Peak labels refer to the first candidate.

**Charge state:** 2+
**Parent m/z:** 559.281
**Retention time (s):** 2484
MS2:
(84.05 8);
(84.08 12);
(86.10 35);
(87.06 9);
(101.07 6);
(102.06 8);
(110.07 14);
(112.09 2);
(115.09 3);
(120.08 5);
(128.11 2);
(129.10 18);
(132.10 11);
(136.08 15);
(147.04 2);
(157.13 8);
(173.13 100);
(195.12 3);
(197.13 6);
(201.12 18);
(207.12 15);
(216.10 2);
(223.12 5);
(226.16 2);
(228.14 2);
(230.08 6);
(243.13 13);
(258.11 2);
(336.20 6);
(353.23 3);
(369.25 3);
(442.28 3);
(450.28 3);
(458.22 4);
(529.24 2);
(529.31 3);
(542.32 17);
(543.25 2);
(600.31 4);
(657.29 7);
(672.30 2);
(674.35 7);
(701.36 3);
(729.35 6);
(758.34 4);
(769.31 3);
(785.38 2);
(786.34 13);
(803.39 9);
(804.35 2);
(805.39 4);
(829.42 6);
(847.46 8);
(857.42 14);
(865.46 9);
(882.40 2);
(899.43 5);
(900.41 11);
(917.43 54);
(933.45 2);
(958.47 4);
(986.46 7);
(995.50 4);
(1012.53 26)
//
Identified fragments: y1 +L at 132.10, y5 at 674.35, y6 +E at 803.39, y7 +N at 917.43, b2 +SL at 201.12, b5 +NER at 600.31, b6 +E at 729.35, b7 +Q at 857.42, b8 +E at 986.46, y2-H2O at 243.13, y6-H2O at 785.38, y7-H2O at 899.43, y7-NH3 at 900.41, a2 at 173.13, a6 at 701.36, a7 at 829.42, a8 at 958.47, int LN at 228.14, int EQ at 258.11, int NERE at 529.24, int EREQ at 543.25, immonium E-H2O at 84.05, immonium L/I at 86.10, immonium N at 87.06, immonium Q at 101.07, immonium E at 102.06, immonium R-NH3 at 112.09
Match: SLNEREQEL
Estimated probability: 0.99
Modifications: none | Theoretical neutral mass: 1116.5411 Da | Share of listed intensity explained: 59% | Backbone bonds with an ion: 7 of 8 | Protein match: Kinesin-like protein KIF11 (KIF11, P52732) | Location: 836-844 | Species: Homo sapiens | Precursor neutral mass: 1116.547 Da

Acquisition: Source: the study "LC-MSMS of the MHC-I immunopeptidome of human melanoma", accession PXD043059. The biological material was derived from Homo sapiens. The workflow contained no protease digestion step. Note that the instrument was orbitrap.